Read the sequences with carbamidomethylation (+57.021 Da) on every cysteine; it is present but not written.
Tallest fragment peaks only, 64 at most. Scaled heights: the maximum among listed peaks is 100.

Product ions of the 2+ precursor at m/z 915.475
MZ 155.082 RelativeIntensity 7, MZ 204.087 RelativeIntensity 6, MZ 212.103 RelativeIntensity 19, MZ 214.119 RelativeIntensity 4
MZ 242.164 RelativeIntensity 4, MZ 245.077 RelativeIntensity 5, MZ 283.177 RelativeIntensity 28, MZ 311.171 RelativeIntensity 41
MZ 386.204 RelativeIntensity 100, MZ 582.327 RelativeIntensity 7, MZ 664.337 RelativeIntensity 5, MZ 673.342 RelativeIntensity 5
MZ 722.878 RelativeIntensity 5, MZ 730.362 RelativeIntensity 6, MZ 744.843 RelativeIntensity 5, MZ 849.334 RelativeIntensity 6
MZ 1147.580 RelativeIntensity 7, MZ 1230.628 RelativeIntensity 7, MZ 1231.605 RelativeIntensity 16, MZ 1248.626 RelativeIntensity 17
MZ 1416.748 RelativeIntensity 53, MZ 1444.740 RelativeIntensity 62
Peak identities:
m/z 155.082: int. PG
m/z 212.103: int. PGG
m/z 214.119: y3-H2O
m/z 245.077: b2
m/z 311.171: int. VPGG
m/z 386.204: y5
m/z 582.327: y7
m/z 664.337: b12-H2O(2+)
m/z 673.342: b12(2+)
m/z 722.878: b13(2+)
m/z 1147.580: b10
m/z 1231.605: b11-NH3
m/z 1248.626: b11
m/z 1416.748: a13
m/z 1444.740: b13
Candidate: DEAKERASFITPVPGGVG
Match probability: 90%
Modifications: none
Formula: C80H128N22O27
Calculated mass: 1828.9319 Da
Intensity explained: 85%
Cleavages seen: 5 of 17
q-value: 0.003
From protein: C-1-tetrahydrofolate synthase, cytoplasmic (Mthfd1, Q922D8)
Neutral mass: 1828.935 Da

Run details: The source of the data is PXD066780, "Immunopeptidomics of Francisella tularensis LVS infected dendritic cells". Measurement was carried out with no protease digestion. Tandem mass spectra were obtained on Q Exactive.